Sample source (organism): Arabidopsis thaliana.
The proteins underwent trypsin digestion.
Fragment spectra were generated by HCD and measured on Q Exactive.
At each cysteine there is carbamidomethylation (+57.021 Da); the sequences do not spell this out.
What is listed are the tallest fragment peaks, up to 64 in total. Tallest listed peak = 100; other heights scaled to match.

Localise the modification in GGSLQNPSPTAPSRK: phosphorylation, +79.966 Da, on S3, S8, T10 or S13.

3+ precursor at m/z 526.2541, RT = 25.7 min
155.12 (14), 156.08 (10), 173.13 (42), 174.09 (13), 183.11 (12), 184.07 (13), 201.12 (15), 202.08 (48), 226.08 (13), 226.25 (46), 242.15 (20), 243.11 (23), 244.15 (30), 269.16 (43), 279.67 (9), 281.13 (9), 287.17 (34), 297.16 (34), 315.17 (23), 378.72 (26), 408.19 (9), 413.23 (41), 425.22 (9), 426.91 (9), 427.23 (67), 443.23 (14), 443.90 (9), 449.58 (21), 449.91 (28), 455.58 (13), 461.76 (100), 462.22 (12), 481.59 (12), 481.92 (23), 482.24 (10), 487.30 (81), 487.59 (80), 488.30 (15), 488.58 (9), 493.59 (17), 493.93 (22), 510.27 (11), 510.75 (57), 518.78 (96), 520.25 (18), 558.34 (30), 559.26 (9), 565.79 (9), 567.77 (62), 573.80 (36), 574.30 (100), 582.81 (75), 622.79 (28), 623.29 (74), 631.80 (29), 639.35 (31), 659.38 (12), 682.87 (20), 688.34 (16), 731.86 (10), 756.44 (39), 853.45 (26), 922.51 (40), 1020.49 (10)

The modification is placed on S8, which gives GGSLQNPS(+79.97)PTAPSRK. S8 accounts for y7^2 at 378.72, y6 at 659.38 and y7 at 756.44, which T10 cannot do. Looking at b3 at 202.08, y9^2 at 510.75 and y10^2 at 567.77, the match is with S8, not with S3. The fragment evidence, y4 at 487.30, y5 at 558.34 and y7 at 756.44, agrees with S8 but not with S13.

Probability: 0.99
Marked peaks: {"173.13": "SL-28 internal", "174.09": "a3", "183.11": "SL-18 internal", "184.07": "b3-18", "201.12": "SL internal", "202.08": "b3", "242.15": "LQ internal", "243.11": "QN internal", "244.15": "y4^2", "279.67": "y5^2", "287.17": "a4", "297.16": "b4-18", "315.17": "b4", "378.72": "y7^2", "413.23": "y8-98^2", "425.22": "b5-18", "443.23": "b5", "461.76": "y9-98^2", "462.22": "y8^2", "487.30": "y4", "493.59": "parent-98^3", "493.93": "parent-98^3 M+1", "510.75": "y9^2", "518.78": "y10-98^2", "520.25": "parent-18^3", "558.34": "y5", "559.26": "y10-17^2", "567.77": "y10^2", "582.81": "y11-98^2", "622.79": "y11-18^2", "623.29": "y11-17^2", "631.80": "y11^2", "639.35": "y12-98^2", "659.38": "y6", "682.87": "y13-98^2", "688.34": "y12^2", "731.86": "y13^2", "756.44": "y7", "922.51": "y9-98", "1020.49": "y9"}